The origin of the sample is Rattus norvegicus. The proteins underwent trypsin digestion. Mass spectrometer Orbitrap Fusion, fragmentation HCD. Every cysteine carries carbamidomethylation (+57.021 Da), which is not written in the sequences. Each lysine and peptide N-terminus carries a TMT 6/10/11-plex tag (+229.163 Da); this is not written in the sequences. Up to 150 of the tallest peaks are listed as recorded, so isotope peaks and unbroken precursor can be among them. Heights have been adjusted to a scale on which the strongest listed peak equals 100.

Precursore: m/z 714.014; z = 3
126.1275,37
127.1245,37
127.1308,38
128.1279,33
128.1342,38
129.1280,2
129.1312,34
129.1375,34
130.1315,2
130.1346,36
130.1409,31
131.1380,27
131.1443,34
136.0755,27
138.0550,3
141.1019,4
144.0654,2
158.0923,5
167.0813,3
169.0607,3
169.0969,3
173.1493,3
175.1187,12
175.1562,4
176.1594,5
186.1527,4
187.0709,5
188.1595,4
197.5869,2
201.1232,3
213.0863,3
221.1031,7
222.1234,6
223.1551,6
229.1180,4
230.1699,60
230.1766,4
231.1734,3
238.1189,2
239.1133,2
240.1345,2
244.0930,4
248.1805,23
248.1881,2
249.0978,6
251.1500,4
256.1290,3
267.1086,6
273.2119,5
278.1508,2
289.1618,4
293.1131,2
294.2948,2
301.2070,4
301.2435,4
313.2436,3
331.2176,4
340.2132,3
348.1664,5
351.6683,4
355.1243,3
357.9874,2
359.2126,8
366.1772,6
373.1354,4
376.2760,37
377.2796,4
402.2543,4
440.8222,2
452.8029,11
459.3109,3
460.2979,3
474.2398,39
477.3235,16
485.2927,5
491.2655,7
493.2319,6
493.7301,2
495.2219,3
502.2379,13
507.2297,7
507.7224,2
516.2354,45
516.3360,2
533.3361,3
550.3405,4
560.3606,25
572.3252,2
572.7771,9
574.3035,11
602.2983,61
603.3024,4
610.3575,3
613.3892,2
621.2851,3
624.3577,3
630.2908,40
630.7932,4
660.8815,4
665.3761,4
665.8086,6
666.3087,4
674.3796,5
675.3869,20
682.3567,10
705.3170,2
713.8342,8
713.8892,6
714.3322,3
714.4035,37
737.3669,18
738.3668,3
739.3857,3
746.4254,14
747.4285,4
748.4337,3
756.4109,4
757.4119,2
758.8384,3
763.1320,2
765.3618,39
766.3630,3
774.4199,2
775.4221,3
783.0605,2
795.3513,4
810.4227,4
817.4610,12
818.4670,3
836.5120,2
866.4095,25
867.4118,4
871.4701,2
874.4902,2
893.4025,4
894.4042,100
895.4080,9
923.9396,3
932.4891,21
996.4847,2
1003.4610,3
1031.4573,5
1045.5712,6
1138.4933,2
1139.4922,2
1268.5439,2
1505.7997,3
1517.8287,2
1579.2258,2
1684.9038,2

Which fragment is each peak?
y1 = 376.28, y2 = 477.32, y3 = 624.36, y4 = 739.39, y5 = 810.42, y7 = 996.48, b1 = 359.21, b2 = 474.24, b3 = 602.30, b4 = 765.36, b5 = 894.40, b6 = 1031.46, b6++ = 516.24, b7++ = 572.78, b8++ = 630.29, b9++ = 665.81, b11++ = 758.84, y2-H2O = 459.31, y2-NH3 = 460.30, y3-CH4SO = 560.36, y4-CH4SO = 675.39, y5-CH4SO = 746.43, y6-CH4SO = 817.46, y7-CH4SO = 932.49, y8-CH4SO = 1045.57, b6-H2O++ = 507.23, b6-NH3++ = 507.72, b8-H2O++ = 621.29, a1 = 331.22, a3 = 574.30, a4 = 737.37, a5 = 866.41, internal DA = 187.07, internal LD-CO = 201.12, internal HL-CO = 223.16, internal LD = 229.12, internal EH-CO = 239.11, internal DQ = 244.09, internal EH-H2O = 249.10, internal HL = 251.15, internal EH = 267.11, internal YE = 293.11, internal HLD = 366.18, internal DAAD = 373.14, internal EHLD = 495.22, Imm-Y = 136.08, whole tag = 230.17, reporter = 126.13, reporter = 127.12, reporter = 127.13, reporter = 128.13, reporter = 128.13, reporter = 129.13, reporter = 129.13, reporter = 129.14, reporter = 130.13, reporter = 130.13, reporter = 130.14, reporter = 131.14, reporter = 131.14, whole tag 13C = 231.17, y1 13C = 377.28, b3 13C = 603.30, b8++ 13C = 630.79, b9++ 13C = 666.31, a4 13C = 738.37, y5-CH4SO 13C = 747.43, y5-CH4SO 13C2 = 748.43, b4 13C = 766.36, y6-CH4SO 13C = 818.47, a5 13C = 867.41, b5 13C = 895.41

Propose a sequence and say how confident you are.
  EDQYEHLDAADM(ox)TK, 99%

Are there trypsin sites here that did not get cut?
Count: 0.

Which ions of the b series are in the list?
b1, b2, b3, b4, b5, b6, b7, b8, b9 and b11.

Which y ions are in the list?
y1, y2, y3, y4, y5 and y7.

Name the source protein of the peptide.
Heat shock 70 kDa protein 4 (Hspa4, O88600), residues 720 to 733.